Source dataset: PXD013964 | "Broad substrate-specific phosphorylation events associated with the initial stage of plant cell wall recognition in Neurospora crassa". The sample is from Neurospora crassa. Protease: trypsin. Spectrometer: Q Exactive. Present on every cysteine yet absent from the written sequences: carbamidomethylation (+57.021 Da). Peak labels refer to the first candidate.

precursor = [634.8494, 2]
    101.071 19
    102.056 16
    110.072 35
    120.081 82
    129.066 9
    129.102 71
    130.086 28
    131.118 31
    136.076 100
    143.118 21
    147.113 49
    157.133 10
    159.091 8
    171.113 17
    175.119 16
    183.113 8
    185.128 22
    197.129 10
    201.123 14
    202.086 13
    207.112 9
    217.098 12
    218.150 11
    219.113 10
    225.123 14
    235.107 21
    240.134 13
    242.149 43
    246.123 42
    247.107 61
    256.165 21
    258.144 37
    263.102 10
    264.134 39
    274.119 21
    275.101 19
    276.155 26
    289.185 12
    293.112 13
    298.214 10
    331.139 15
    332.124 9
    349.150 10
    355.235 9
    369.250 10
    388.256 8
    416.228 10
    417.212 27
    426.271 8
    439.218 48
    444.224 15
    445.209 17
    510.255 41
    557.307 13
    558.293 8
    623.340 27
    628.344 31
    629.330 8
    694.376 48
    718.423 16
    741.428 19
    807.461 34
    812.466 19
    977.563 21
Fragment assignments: a1 (101.071), imm. E (102.056), y1-H2O (129.102), y1-NH3 (130.086), imm. Y (136.076), int GL-CO (143.118), y1 (147.113), int LA-CO (157.133), int GL (171.113), int LA (185.128), int AY-CO (207.112), int AY (235.107), int ALA (256.165), y2-H2O (258.144), a2 (264.134), b2-H2O (274.119), b2-NH3 (275.101), y2 (276.155), int YE (293.112), int LLA (298.214), b3-H2O (331.139), b3-NH3 (332.124), b3 (349.150), int GLLA (355.235), int LALA (369.250), y3 (439.218), b4-H2O (444.224), b4-NH3 (445.209), y4 (510.255), b5-H2O (557.307), b5-NH3 (558.293), y5 (623.340), b6-H2O (628.344), b6-NH3 (629.330), y6 (694.376), b7-H2O (741.428), y7 (807.461), b8-H2O (812.466), y9 (977.563)
Proposed peptide: QYGLLALAYEK
Est. probability: 99%
Formula: C60H93N13O17 | Share of listed intensity explained: 65% | Cleavages seen: 9 of 10 | Source protein: arginine--tRNA ligase (NCU08195, Q7S3P2) | Position in protein: 305-315 | Organism: Neurospora crassa | Precursor neutral mass: 1267.684 Da